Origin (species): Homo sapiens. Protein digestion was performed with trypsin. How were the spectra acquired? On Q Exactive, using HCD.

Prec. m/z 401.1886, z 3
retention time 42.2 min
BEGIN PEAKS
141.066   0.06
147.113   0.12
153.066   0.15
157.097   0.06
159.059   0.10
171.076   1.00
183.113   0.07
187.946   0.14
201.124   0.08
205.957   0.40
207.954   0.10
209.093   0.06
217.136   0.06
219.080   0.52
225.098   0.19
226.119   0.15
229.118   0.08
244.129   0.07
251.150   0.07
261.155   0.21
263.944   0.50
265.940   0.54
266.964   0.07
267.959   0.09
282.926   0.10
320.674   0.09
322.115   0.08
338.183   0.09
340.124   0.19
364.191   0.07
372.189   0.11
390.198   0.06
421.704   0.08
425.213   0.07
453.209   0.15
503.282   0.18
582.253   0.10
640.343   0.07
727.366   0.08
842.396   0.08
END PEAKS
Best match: DMLDSHLENK (prob. 99%)
Mods: none | Elemental formula: C49H80N14O19S | Precursor mass error: -0.4 ppm | Explained intensity: 35% | Protein match: NIF3-like protein 1 (NIF3L1, Q9GZT8) | Species: Homo sapiens | Precursor neutral mass: 1200.544 Da | Order not fixed by the main ion series: D1-L3
Ions assigned: y1 = 147.113 | a2 = 219.080 | y2-NH3 = 244.129 | y2 = 261.155 | y5^2+ = 320.674 | internal DSH-H2O = 322.115 | internal SHL = 338.183 | internal DSH = 340.124 | y6^2+ = 364.191 | y3-H2O = 372.189 | y3 = 390.198 | y7^2+ = 421.704 | internal LDSH = 453.209 | y4 = 503.282 | y5 = 640.343 | y6 = 727.366 | y7 = 842.396